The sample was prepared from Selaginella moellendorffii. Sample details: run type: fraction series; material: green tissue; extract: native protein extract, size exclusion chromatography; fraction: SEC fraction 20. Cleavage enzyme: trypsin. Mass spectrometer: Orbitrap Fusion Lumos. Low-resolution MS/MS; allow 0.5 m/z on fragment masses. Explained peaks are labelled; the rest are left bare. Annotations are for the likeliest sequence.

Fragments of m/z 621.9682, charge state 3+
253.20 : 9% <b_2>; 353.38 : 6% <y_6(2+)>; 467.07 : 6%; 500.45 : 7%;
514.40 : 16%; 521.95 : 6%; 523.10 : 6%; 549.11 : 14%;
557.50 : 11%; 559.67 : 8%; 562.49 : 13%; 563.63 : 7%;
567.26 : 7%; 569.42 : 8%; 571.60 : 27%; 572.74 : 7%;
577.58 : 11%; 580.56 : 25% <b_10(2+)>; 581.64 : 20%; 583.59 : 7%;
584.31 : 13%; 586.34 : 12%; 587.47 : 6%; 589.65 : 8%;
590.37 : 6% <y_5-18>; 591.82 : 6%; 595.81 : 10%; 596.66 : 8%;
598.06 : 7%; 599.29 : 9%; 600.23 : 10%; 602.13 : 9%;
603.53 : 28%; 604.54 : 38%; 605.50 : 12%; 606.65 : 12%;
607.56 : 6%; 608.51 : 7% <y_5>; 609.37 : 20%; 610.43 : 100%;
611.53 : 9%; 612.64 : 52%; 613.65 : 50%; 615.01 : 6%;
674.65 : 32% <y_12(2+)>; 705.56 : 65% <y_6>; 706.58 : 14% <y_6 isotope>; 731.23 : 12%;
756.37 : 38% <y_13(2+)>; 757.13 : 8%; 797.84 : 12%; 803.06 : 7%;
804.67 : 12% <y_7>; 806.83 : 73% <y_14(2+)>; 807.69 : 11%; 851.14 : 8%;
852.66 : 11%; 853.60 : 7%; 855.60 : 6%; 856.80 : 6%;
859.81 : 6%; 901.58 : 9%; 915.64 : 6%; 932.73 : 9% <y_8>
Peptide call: DHTYGENDKVPLYANK (confident, 99%)
Molecular formula: C82H122N22O28; Precursor mass error: +1.5 ppm; Share of listed intensity explained: 29%; Bonds covered: 7 of 15; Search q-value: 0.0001; Residues the ladder does not order: D1-H2, G5-D8, L12-K16